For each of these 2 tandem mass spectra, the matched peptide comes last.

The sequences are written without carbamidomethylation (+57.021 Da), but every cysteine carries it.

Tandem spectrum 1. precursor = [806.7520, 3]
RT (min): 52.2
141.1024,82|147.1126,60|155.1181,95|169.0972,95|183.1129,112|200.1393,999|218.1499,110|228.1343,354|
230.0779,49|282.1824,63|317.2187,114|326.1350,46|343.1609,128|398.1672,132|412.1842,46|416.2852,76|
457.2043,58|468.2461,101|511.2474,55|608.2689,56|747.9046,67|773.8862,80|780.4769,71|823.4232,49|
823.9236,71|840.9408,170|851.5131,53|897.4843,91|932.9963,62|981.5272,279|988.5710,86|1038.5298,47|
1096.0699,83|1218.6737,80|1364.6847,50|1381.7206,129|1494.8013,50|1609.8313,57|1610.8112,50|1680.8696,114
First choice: NIDNPAIADIYTEHAHQVVVAK, 99%
Calculated monoisotopic mass: 2417.2339 Da; Protein: WD repeat-containing protein 1 (Wdr1, O88342); Precursor neutral mass: 2417.234 Da
Fragment ions:
mz,ion
141.1024,internal-PA-CO
147.1126,y1
169.0972,internal-PA
200.1393,a2
218.1499,y2
228.1343,b2
230.0779,internal-DN
282.1824,internal-PAI
317.2187,y3
326.1350,b3-NH3
343.1609,b3
398.1672,internal-DNPA
416.2852,y4
457.2043,b4
468.2461,internal-PAIAD
608.2689,b6-NH3
747.9046,y13(2+)
780.4769,y7
840.9408,y15(2+)
851.5131,y8
897.4843,y16(2+)
932.9963,y17(2+)
981.5272,y18(2+)
988.5710,y9
1096.0699,y20(2+)
1218.6737,y11
1364.6847,y12-NH3
1381.7206,y12
1494.8013,y13
1609.8313,y14
1680.8696,y15

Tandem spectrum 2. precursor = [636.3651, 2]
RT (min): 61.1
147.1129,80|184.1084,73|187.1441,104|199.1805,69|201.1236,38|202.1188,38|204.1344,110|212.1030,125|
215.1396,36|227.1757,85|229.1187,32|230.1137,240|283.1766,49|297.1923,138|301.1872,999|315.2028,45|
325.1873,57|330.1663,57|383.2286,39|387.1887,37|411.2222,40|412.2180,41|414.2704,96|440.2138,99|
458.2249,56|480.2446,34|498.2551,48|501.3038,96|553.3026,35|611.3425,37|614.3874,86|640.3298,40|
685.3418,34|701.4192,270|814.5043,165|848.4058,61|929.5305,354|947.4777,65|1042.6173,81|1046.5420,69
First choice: AGTLDLSLSLPGK, 99%
Calculated monoisotopic mass: 1270.7133 Da; Protein: Thrombospondin-1 (Thbs1, P35441); Precursor neutral mass: 1270.716 Da
Fragment ions:
mz,ion
147.1129,y1
187.1441,internal-TL-CO
201.1236,internal-LS
202.1188,a3
204.1344,y2
212.1030,b3-H2O
215.1396,internal-TL
229.1187,internal-LD
230.1137,b3
283.1766,y3-H2O
301.1872,y3
325.1873,b4-H2O
330.1663,internal-TLD
387.1887,internal-GTLD
414.2704,y4
440.2138,b5-H2O
458.2249,b5
501.3038,y5
553.3026,b6-H2O
614.3874,y6
640.3298,b7-H2O
701.4192,y7
814.5043,y8
929.5305,y9
1042.6173,y10

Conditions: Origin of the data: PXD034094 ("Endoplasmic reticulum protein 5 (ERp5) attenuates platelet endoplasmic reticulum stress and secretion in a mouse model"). The origin of the sample is Mus musculus. Washed mouse platelets stimulated with thrombin (0.5 U/ml, 5 min); releasate and pellet lysed in SDC, reduced, alkylated, trypsin-digested, StageTip cleanup; nanoLC C18 50 cm, 70 min gradient, Orbitrap DDA top-20 HCD. Sample details: genotype: wild type; material: platelet releasate; treatment: thrombin 0.5 U/ml; time: 5 min; sex: male. The digestion used trypsin. Spectra from Q Exactive HF, fragmentation method HCD.